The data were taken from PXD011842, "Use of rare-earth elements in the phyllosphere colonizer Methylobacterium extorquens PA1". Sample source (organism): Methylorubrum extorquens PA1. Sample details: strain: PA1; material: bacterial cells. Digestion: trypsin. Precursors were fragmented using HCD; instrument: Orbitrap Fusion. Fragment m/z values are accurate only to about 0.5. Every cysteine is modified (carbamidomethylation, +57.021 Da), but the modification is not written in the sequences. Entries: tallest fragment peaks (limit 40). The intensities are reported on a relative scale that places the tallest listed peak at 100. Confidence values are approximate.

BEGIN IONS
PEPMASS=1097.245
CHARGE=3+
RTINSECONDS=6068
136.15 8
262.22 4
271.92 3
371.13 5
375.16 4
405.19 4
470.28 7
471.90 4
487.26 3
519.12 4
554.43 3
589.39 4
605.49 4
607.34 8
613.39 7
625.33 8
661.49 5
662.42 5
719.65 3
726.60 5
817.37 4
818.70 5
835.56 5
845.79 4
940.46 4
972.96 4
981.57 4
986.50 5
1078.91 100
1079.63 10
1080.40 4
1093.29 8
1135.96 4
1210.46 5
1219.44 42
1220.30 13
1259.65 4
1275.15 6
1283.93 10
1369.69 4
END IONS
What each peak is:
| m/z | ion |
|---|---|
| 613.39 | y5 |
| 726.60 | y6 +I |
| 845.79 | y15^2+ |
| 981.57 | y18^2+ +SNA |
| 1078.91 | y20^2+ +PP |
| 719.65 | y20^3+ |
| 1219.44 | y23^2+ +PAL |
| 1283.93 | y24^2+ +E |
| 554.43 | b5 |
| 625.33 | b6 +A |
| 607.34 | b6-H2O |
| 835.56 | b8-H2O |
| 136.15 | imm(Y) |
Top candidate: MGYTTAVEPALPPSNALATHLELADIPLLDR, fairly high
Modified residues: none | Bond coverage: 9 of 30 | Protein: Formylmethanofuran dehydrogenase subunit A (Mext_1826, A0ABF7PFH0) | Measured neutral mass: 3288.713 Da